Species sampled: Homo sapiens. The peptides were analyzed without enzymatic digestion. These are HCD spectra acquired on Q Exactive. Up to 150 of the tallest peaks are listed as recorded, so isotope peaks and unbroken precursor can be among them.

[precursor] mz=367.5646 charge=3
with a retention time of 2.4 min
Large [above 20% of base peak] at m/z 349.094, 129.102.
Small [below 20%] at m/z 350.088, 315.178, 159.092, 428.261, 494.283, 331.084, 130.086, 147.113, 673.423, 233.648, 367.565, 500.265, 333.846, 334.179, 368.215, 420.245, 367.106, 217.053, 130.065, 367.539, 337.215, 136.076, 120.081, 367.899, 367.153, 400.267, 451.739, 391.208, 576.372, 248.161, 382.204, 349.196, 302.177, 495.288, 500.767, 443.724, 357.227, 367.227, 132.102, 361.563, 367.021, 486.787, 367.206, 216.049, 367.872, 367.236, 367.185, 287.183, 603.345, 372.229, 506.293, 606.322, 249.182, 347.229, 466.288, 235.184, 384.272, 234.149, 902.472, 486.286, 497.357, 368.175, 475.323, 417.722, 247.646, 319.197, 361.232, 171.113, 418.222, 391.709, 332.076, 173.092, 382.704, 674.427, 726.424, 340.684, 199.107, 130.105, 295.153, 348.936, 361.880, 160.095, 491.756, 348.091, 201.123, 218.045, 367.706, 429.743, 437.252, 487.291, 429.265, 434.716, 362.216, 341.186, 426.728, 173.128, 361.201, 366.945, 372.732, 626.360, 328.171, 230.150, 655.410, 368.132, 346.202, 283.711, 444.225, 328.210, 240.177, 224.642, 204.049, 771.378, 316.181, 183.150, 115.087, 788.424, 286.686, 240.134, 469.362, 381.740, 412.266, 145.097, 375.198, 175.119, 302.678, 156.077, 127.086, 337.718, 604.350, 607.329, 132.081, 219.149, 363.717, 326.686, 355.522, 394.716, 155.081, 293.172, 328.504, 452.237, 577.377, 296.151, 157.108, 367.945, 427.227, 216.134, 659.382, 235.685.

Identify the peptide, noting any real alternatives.
RSALPTKTVK (prob. 0.98)

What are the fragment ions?
y_1-H2O at 129.10, y_1-NH3 at 130.09, y_1-H2O M+1 at 130.11, y_1 at 147.11, a_3 at 287.18, b_3 at 315.18, b_3 M+1 at 316.18, y_6-H2O^2 at 328.21, y_6^2 at 337.22, y_6^2 M+1 at 337.72, y_3 at 347.23, precursor-H2O^3 at 361.56, precursor^3 at 367.57, precursor^3 M+1 at 367.90, a_4 at 400.27, b_4 at 428.26, b_4 M+1 at 429.27, y_4 at 475.32, y_5 at 576.37, y_5 M+1 at 577.38, b_6 at 626.36, y_6-H2O at 655.41, y_6 at 673.42, y_6 M+1 at 674.43

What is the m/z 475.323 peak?
That's y_4 at m/z 475.323, in other words the last 4 residues (KTVK), charge 1+.

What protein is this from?
Zinc finger HIT domain-containing protein 3 (ZNHIT3, Q15649), residues 54 to 63.

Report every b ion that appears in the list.
b3, b4 and b6.

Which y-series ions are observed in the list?
y1, y3, y4, y5 and y6.